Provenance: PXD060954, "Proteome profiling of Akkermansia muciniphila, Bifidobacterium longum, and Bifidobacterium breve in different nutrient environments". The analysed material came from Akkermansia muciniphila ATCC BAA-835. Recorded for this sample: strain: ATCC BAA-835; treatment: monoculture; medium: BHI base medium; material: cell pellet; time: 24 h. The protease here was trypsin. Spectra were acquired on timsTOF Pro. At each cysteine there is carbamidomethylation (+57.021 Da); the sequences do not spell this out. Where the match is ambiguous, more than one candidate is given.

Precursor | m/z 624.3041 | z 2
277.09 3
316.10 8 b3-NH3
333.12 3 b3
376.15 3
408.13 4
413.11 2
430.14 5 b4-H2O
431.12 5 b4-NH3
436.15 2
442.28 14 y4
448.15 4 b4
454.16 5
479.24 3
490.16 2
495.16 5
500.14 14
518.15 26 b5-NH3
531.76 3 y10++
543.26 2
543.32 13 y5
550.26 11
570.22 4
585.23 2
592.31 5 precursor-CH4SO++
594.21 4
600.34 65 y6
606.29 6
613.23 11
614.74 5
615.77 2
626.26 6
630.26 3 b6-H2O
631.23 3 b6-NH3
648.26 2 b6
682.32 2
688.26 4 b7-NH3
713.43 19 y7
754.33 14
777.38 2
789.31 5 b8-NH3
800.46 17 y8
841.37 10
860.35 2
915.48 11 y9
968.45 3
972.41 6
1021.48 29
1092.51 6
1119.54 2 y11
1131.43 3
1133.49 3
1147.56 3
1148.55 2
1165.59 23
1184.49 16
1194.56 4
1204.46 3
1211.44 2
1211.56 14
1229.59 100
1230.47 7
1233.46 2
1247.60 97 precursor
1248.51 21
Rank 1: QGM[Oxidation]DSLGTGPLR
Assignment confidence: firm, 99%
PTMs: oxidation on M3 | Formula: C50H86N16O19S | Precursor error: -3.2 ppm | Bonds covered: 8 of 11 | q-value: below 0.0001 | Taxon: Akkermansia muciniphila | Measured neutral mass: 1246.594 Da